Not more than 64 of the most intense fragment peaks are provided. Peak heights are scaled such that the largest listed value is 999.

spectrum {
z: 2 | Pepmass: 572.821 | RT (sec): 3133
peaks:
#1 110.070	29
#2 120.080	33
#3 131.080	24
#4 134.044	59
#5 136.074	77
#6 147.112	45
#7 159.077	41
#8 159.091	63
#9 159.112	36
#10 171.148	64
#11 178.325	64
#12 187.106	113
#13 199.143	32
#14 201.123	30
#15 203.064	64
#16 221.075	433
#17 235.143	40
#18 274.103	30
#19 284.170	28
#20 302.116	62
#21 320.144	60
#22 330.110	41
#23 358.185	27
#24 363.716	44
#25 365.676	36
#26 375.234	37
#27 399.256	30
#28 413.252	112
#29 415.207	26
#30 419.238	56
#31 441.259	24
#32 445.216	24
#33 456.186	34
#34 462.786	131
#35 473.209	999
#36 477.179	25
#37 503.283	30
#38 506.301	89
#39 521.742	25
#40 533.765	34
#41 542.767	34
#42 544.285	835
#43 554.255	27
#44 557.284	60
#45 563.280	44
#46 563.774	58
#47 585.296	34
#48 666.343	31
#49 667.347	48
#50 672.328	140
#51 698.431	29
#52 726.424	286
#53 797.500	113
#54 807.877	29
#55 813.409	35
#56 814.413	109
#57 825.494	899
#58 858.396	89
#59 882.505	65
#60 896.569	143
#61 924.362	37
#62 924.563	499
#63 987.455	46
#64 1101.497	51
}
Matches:
* YVRPPIVVSD, probability 99%
Calculated monoisotopic mass: 1143.6288 Da | Explained intensity: 50% | Cleavages seen: 6 of 9 | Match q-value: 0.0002 | Stretches of unproven order: Y1-V2, P4-I6
Matched peaks:
825.49 b7+
924.56 b8+
221.08 y2+
726.42 b6+
896.57 a8+
462.79 b8++
797.50 a7+
187.11 VS internal
413.25 b7++
506.30 b9++
136.07 imm Y
882.51 y8+
203.06 y2-H2O+
171.15 VV-CO internal
320.14 y3+
134.04 y1+
419.24 b3+
363.72 b6++
235.14 a2+
159.11 VS-CO internal
199.14 VV internal
399.26 IVVS internal
698.43 a6+

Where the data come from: The study covers Yarrowia lipolytica and Rhodotorula toruloides. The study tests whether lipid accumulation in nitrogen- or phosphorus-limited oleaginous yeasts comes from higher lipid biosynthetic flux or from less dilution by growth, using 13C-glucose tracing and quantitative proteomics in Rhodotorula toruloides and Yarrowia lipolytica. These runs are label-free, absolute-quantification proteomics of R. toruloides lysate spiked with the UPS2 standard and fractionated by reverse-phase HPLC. Experimental condition: strain: IFO0880; material: cells; method: label-free data-dependent acquisition, Orbitrap Fusion Lumos. Proteins were subjected to digestion with trypsin. Precursors were fragmented using HCD.